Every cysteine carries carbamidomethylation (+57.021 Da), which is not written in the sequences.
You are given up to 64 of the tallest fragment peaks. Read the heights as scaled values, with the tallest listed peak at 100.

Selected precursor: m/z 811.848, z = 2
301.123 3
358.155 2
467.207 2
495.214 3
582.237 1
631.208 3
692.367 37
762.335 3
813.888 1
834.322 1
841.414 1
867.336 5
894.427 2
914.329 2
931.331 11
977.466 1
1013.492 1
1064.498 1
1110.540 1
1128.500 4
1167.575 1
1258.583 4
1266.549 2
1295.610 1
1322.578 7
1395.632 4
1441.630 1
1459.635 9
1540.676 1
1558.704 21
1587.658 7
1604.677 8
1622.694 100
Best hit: YHGHSM[Oxidation]SDPGISYR, 99%
Chemical formula: C69H99N21O23S
Monoisotopic mass: 1621.6943 Da
Share of listed intensity explained: 76%
From protein: Pyruvate dehydrogenase E1 component subunit alpha, testis-specific form, mitochondrial (Pdha2, P35487)
Precursor neutral mass: 1621.681 Da
Fragment matches:
b3 358.155
b4 495.214
b5 582.237
y6 692.367
b8-CH4SO 867.336
y8 894.427
b8 931.331
y9-CH4SO 977.466
y10-CH4SO 1064.498
y10 1128.500
y12-CH4SO 1258.583
y12 1322.578
y13-CH4SO 1395.632
y13-H2O 1441.630
y13 1459.635
precursor 1622.694

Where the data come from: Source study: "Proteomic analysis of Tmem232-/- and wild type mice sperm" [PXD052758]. Material from Mus musculus was analysed. The digestion used trypsin. MS used: timsTOF Pro. Processing: isotope clusters collapsed and converted to charge 1; other peaks left as measured.